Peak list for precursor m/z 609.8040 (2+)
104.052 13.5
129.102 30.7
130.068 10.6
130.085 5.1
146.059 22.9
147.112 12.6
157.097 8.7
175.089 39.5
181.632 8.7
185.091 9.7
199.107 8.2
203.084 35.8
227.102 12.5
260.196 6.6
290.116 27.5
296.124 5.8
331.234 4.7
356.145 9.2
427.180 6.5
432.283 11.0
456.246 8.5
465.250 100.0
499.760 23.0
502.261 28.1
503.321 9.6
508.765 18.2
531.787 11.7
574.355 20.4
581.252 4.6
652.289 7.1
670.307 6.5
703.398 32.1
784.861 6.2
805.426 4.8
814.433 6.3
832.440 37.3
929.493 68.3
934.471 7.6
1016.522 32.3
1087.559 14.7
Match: MASPEEAATALK (0.99)
PTMs: none
Elemental formula: C51H87N13O19S
Theoretical neutral mass: 1217.5962 Da
Bond coverage: 11 of 11
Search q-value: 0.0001
Measured neutral mass: 1217.593 Da
Residues the ladder does not order: none
Marked peaks: 104.052 is immonium M; 129.102 is y1-H2O; 130.085 is y1-NH3; 147.112 is y1; 157.097 is int SP-CO; 175.089 is a2; 185.091 is int SP; 199.107 is int PE-CO; 203.084 is b2; 227.102 is int PE; 260.196 is y2; 290.116 is b3; 331.234 is y3; 356.145 is int PEE; 427.180 is int PEEA; 432.283 is y4; 456.246 is y9-H2O²⁺; 465.250 is y9²⁺; 499.760 is y10-H2O²⁺; 503.321 is y5; 508.765 is y10²⁺; 574.355 is y6; 703.398 is y7; 814.433 is y8-H2O; 832.440 is y8; 929.493 is y9; 1016.522 is y10; 1087.559 is y11

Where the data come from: Source species: Arabidopsis thaliana. Recorded for this sample: genotype: DCS1 overexpression (YFP tag); treatment: immunoprecipitation bait DCS1 (YFP tag). Proteolysis: trypsin. The peptide ions were fragmented by HCD; the mass spectrometer was Orbitrap Fusion.